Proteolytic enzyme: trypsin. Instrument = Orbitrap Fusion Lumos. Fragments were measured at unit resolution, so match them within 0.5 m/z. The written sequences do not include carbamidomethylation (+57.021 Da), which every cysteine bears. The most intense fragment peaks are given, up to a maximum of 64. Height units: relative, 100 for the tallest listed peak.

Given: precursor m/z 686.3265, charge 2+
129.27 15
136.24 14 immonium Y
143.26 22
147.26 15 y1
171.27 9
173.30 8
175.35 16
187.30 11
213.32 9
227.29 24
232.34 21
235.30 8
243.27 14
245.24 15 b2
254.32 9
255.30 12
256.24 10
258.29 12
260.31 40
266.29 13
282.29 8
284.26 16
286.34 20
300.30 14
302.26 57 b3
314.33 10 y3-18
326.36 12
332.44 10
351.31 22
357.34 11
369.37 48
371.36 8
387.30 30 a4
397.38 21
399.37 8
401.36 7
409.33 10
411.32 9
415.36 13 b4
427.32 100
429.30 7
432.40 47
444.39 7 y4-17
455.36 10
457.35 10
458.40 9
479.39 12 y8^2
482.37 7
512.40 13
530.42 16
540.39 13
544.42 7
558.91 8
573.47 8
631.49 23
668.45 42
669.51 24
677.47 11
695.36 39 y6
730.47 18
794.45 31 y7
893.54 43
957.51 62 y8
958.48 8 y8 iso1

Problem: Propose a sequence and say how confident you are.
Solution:
* EDGIYVSM(ox)EGKK [99%]

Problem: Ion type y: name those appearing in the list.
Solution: y1, y6, y7 and y8.

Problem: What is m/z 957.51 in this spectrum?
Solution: Peak m/z 957.51 -> y8: the last 8 residues (YVSMEGKK), charge 1+.